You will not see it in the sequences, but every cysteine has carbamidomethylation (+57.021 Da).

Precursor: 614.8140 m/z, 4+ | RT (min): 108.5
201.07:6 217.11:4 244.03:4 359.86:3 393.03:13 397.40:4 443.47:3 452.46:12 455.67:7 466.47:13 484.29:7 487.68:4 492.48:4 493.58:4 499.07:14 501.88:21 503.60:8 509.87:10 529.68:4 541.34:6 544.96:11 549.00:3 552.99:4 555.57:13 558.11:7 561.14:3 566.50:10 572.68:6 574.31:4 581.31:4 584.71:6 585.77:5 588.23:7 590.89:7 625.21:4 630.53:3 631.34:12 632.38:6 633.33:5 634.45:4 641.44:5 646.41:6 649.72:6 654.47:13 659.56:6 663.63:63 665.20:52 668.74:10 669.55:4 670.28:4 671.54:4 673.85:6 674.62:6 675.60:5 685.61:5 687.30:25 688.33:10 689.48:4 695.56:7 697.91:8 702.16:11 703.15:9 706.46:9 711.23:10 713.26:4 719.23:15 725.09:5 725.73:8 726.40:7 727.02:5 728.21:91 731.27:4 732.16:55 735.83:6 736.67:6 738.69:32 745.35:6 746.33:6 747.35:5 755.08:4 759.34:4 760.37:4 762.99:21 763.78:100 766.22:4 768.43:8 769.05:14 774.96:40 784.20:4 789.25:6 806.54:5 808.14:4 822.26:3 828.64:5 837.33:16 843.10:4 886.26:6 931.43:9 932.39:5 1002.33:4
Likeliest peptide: DQEKGEPFAEESLSLAKSLLQH
Confidence: 0.99
PTMs: none
Chemical formula: C107H170N28O38
Precursor error: +1.5 ppm
Backbone bonds with an ion: 8 of 21
Species: Schizosaccharomyces pombe
Order taken from the database: D1-Q2, E3-E6, E11-S12, S14-H22
Interpreted peaks: {"b2": 244.03, "b7^2": 393.03, "b8^2": 466.47, "y9^2": 499.07, "b9^2": 501.88, "y10^2": 555.57, "b10^2": 566.50, "y12-H2O^2": 654.47, "y12^2": 663.63, "b12-H2O^2": 665.20, "b6": 687.30, "b6 isotope": 688.33, "y13^2": 728.21, "y20^3": 738.69, "y14^2": 763.78, "y15^2": 837.33, "b8": 931.43, "b8 isotope": 932.39}

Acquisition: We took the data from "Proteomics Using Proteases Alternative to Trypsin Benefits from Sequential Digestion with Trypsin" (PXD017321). Organism of origin: Schizosaccharomyces pombe OY26. Spectra from LTQ Orbitrap Elite, fragmentation method CID. The fragment scans are low resolution (about ±0.5 m/z).